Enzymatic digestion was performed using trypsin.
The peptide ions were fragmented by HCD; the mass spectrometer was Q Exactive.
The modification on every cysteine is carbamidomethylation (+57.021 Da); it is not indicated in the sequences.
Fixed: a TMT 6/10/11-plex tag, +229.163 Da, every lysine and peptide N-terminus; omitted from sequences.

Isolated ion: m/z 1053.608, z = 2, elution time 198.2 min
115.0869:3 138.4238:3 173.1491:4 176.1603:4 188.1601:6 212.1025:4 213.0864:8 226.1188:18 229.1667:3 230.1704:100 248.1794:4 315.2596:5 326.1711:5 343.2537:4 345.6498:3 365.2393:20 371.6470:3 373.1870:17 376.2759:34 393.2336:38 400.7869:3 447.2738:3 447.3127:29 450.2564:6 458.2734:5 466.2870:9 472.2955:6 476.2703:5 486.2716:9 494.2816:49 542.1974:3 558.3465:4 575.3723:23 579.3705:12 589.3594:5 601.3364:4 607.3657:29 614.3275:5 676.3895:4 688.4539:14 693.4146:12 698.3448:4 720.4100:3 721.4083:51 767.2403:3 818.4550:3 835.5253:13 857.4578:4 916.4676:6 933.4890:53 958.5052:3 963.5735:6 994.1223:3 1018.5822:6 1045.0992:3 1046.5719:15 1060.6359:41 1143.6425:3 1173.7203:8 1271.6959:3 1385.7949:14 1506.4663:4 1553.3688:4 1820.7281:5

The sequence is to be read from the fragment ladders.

The precursor at m/z 1053.608, charge 2+, has a neutral mass of 2105.201 Da.

y ions, from the C-terminus, starting at water plus a proton (19.018):
y1 376.2759: +357.2581 = K(+229.16)
y2 447.3127: +71.0368 = A
y3 575.3723: +128.0596 = Q
y4 688.4539: +113.0816 = L/I
y5 835.5253: +147.0714 = F
y7 1060.6359: +225.1106 = a gap (could be P + Q, in either order)
y8 1173.7203: +113.0844 = L/I
y10 1385.7949: +212.0746 = a gap (could be D + P, in either order)
Subtracting the last y ion from MH+: 720.41 = an unresolved gap

Starting from a proton (1.007), the b series reads from the N-terminus:
b1 393.2336: +392.2263 = Y with the terminal +229.16
b2 494.2816: +101.0480 = T
b3 607.3657: +113.0841 = L/I
b4 721.4083: +114.0426 = N
b5 818.4550: +97.0467 = P
b6 933.4890: +115.0340 = D
b7 1046.5719: +113.0829 = L/I

Result: YTLNPDL<gap 225.1106>FLQAK, incomplete where a mass is shown. Each L may be isoleucine.

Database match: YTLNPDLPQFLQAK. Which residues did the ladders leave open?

225.1106 Da is PQ, whose residues add up to 225.111.
The peptide's calculated mass is 2105.193 Da.

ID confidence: 0.99
Marked peaks:
y1 +K	376.2759
y2 +A	447.3127
y3 +Q	575.3723
y4 +L	688.4539
y5 +F	835.5253
y7 +PQ	1060.6359
y8 +L	1173.7203
y10 +PD	1385.7949
b1 +Y	393.2336
b2 +T	494.2816
b3 +L	607.3657
b4 +N	721.4083
b5 +P	818.4550
b6 +D	933.4890
b7 +L	1046.5719
y3-NH3	558.3465
b2-H2O	476.2703
b3-H2O	589.3594
b6-NH3	916.4676
a1	365.2393
a2	466.2870
a3	579.3705
a4	693.4146
a7	1018.5822
prec-NH3²⁺	1045.0992
internal NP	212.1025
internal PD	213.0864
internal PQ	226.1188
internal PDL	326.1711
internal PQF	373.1870
internal LPQF	486.2716
internal PQFLQ	614.3275
internal PDLPQF	698.3448
intact tag	230.1704